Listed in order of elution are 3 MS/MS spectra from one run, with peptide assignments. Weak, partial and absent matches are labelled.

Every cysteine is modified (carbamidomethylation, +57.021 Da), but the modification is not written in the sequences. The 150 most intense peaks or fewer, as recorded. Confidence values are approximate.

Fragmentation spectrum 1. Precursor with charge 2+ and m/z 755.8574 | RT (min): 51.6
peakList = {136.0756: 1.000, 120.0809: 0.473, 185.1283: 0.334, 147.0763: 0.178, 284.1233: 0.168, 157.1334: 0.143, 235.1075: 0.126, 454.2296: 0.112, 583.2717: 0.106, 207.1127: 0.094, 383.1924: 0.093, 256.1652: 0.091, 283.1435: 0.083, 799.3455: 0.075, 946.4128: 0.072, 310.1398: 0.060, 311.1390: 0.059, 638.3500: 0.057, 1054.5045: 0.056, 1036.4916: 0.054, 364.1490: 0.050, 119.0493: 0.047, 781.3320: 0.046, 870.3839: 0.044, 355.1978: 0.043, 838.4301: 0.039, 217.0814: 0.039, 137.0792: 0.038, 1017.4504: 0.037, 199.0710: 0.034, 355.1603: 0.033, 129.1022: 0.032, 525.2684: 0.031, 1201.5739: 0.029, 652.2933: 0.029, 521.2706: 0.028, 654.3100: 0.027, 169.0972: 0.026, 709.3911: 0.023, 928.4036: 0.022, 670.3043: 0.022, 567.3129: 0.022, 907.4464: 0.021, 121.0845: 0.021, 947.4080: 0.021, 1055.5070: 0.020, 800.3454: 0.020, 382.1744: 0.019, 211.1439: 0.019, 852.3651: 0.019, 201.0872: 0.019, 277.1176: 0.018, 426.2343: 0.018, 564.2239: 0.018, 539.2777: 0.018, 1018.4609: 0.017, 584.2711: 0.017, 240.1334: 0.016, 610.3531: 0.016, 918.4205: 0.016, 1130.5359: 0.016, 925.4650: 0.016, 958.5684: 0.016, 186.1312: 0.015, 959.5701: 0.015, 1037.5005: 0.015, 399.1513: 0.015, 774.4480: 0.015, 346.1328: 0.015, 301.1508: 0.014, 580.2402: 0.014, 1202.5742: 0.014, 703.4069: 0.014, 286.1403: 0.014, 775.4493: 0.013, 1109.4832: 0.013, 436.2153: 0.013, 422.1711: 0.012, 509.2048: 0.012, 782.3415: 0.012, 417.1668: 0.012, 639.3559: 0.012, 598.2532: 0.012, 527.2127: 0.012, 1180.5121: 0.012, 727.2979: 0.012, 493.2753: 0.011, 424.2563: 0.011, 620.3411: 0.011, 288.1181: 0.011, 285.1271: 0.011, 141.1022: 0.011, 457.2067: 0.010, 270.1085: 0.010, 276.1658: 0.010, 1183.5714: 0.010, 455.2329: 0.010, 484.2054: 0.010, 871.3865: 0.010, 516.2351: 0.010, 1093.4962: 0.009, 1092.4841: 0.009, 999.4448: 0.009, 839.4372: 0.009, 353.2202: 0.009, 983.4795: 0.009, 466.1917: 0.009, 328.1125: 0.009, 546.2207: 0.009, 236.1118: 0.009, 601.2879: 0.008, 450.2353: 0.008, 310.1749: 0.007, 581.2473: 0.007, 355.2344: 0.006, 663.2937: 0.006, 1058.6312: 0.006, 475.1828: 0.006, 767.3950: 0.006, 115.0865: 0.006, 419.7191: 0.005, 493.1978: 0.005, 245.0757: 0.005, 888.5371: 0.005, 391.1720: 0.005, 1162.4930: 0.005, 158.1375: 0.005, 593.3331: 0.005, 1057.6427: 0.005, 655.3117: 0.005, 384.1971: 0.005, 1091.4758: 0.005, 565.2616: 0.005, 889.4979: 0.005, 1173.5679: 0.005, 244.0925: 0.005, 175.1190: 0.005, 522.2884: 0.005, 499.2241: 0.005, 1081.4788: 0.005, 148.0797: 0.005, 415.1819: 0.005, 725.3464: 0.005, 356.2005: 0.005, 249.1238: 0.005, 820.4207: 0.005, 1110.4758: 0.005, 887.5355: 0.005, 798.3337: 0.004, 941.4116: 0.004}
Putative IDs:
- ALAPADVAESEFYAG (99%)
Elemental formula: C68H99N15O24
Precursor error: +1.0 ppm
Backbone bonds with an ion: 12 of 14
Species: Caulobacter vibrioides
Termini: one end was not made by the enzyme
Peak labels: imm Y = 136.08, imm F = 120.08, b2 = 185.13, y2 = 147.08, PAD internal = 284.12, a2 = 157.13, YA internal = 235.11, PADVA internal = 454.23, PADVAE internal = 583.27, YA-CO internal = 207.11, PADV internal = 383.19, b3 = 256.17, FY-CO internal = 283.14, y3 = 310.14, FY internal = 311.14, b7 = 638.35, b11 = 1054.50, b11-H2O = 1036.49, SEF internal = 364.15, b9 = 838.43, ES internal = 217.08, imm Y isotope = 137.08, ES-H2O internal = 199.07, APAD internal = 355.16, b12 = 1201.57, b6-H2O = 521.27, AP internal = 169.10, b8 = 709.39, b10-H2O = 907.45, imm F isotope = 121.08, b11 isotope = 1055.51, FYA internal = 382.17, AE internal = 201.09, EF internal = 277.12, b6 = 539.28, PADVAE internal isotope = 584.27, APA internal = 240.13, a7 = 610.35, b10 = 925.47, b2 isotope = 186.13, b11-H2O isotope = 1037.50, b12 isotope = 1202.57, ADV internal = 286.14, b7 isotope = 639.36, SEFY internal = 527.21, b5 = 424.26, b7-H2O = 620.34, AES internal = 288.12, PAD internal isotope = 285.13, AP-CO internal = 141.10, y4 = 457.21, AES-H2O internal = 270.11, b12-H2O = 1183.57, PADVA internal isotope = 455.23, b9 isotope = 839.44, b4 = 353.22, YA internal isotope = 236.11, a2 isotope = 158.14, PADV internal isotope = 384.20, y2 isotope = 148.08, DVAE internal = 415.18, EF-CO internal = 249.12, b9-H2O = 820.42

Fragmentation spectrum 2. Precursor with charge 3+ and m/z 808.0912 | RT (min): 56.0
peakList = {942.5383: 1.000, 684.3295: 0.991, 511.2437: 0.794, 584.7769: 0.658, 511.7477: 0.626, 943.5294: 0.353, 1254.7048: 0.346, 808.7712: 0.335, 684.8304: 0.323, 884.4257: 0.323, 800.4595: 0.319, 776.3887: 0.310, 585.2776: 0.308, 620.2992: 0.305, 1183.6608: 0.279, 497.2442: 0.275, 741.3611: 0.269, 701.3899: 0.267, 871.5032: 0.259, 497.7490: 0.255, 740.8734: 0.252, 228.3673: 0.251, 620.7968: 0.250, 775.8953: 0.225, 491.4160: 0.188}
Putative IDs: unidentified

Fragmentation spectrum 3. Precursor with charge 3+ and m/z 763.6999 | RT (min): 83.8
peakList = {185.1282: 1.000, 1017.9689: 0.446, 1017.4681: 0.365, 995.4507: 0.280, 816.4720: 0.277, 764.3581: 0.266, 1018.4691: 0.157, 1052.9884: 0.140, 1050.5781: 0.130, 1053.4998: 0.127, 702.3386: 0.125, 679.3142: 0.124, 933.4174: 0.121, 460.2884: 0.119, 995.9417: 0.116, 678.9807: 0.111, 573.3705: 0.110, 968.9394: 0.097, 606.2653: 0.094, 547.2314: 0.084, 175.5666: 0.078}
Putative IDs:
- ALAPADVAESEFYAGWIALTR and a calcium ion in place of two protons (+37.947 Da), position not fixed by the fragments (40%)
Peak labels: b2 = 185.13, y18++ isotope = 1017.97, y18++ = 1017.47, y7 = 816.47, y18++ 2nd isotope = 1018.47, y19++ = 1052.99, y9 = 1050.58, y16++ = 933.42, y4 = 460.29, y5 = 573.37, y17++ = 968.94

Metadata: This sample is of Caulobacter vibrioides origin. The study maps protein interaction partners of the cell-division regulator DipM and its autolysin targets in Caulobacter crescentus by crosslinking co-immunoprecipitation and mass spectrometry. These runs belong to the SdpA-FLAG bait experiment, in which the FLAG-tagged lytic transglycosylase SdpA is compared with an untagged SdpA control strain. The sample: strain: NA1000 derivative; material: cells; extract: anti-FLAG co-immunoprecipitation after formaldehyde crosslinking. Protease used: trypsin. Instrument: Q Exactive Plus, HCD.